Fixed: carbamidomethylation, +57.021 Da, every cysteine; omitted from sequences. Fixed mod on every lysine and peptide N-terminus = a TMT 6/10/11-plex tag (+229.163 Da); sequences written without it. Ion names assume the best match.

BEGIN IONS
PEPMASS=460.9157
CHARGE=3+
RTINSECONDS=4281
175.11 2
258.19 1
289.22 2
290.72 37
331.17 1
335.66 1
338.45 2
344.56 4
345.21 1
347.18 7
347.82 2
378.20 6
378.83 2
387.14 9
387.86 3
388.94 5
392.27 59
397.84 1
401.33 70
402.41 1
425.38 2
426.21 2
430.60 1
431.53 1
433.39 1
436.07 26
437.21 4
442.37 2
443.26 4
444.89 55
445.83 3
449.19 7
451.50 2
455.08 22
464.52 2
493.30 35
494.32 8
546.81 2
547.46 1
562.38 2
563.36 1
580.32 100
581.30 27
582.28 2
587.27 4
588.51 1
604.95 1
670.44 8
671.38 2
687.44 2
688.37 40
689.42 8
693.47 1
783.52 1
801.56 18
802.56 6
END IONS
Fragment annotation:
y5 580.32
b5^2 401.33
b5-18^2 392.27
b6^2 444.89
b4 688.37
y5^2 290.72
y4 493.30
y5 isotope 581.30
b6-18^2 or y3 436.07
b5 801.56
b4 isotope 689.42
b4-18 670.44
y4 isotope 494.32
y6^2 347.18
b5 isotope 802.56
b3 587.27
b8^2 546.81
y2 289.22
b4-18 isotope 671.38
Sequence: LEDTISGFNR, confident
Molecular formula: C57[13C]4H98N15[15N]O20
Monoisotopic mass: 1379.7248 Da
Precursor mass error: +0.4 ppm
Backbone bonds with an ion: 5 of 9
Source protein: ATP synthase subunit beta (atpD, Q31KS4)
Position in protein: 441-450
Precursor neutral mass: 1379.725 Da
Residues whose order the peaks leave open: L1-D3, G7-F8, N9-R10

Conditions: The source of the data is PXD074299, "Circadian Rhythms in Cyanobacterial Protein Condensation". The sample was obtained from Synechococcus elongatus PCC 7942 = FACHB-805. Sample conditions: strain: PCC 7942; time: dawn; extract: insoluble pellet fraction. The digesting enzyme was trypsin. Measured on Orbitrap Fusion Lumos (CID). Fragment masses are of low resolution, good to about 0.5 m/z.